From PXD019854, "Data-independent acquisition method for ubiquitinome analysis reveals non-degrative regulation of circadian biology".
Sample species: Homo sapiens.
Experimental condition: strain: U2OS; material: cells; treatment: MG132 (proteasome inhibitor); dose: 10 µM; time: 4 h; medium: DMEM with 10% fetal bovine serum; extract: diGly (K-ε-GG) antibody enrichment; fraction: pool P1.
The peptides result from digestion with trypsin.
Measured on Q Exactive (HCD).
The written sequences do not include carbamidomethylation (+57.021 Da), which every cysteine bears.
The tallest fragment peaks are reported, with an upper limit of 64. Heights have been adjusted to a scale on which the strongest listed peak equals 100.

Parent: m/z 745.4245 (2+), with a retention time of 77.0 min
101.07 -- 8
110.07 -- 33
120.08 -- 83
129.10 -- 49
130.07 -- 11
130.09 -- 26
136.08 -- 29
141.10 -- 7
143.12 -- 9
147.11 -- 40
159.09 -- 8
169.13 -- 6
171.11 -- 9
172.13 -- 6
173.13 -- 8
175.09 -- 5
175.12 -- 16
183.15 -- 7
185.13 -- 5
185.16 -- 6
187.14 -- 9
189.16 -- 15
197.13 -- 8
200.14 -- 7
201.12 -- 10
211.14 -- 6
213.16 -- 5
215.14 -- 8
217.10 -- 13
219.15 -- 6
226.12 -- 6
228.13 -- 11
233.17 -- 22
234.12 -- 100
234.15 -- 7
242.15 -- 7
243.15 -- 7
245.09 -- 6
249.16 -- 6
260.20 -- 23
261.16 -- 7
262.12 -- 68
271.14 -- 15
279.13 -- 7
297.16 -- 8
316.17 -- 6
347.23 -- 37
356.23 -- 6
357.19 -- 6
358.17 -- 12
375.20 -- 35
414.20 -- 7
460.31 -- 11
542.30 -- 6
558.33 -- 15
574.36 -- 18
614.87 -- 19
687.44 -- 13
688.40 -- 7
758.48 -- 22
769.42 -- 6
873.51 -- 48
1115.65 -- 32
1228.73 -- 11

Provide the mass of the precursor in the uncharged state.
Result 1488.834 Da; calc: (m/z − 1.00728) × 2.

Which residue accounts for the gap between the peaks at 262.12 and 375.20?
Spacing 113.08 -> leucine or isoleucine (L/I), residue mass 113.08.

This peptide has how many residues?
Peptide length = 12 residues.

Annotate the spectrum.
147.11 [y1]; 260.20 [y2]; 347.23 [y3]; 460.31 [y4]; 574.36 [y5]; 687.44 [y6]; 758.48 [y7]; 873.51 [y8]; 1115.65 [y9]; 558.33 [y9++]; 1228.73 [y10]; 614.87 [y10++]; 688.40 [y11++]; 262.12 [b2]; 375.20 [b3]; 129.10 [y1-H2O]; 130.09 [y1-NH3]; 245.09 [b2-NH3]; 357.19 [b3-H2O]; 358.17 [b3-NH3]; 234.12 [a2]; 173.13 [IS-CO internal]; 185.13 [AL internal]; 200.14 [LN-CO internal]; 201.12 [IS internal]; 228.13 [LN internal]; 233.17 [FI-CO internal]; 261.16 [FI internal]; 356.23 [IK(+114.04) internal]; 414.20 [DALN internal]; 542.30 [IK(+114.04)DA internal]; 120.08 [immonium F]

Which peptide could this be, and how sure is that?
NFIK(+114.04)DALNISIK
Est. probability: 0.99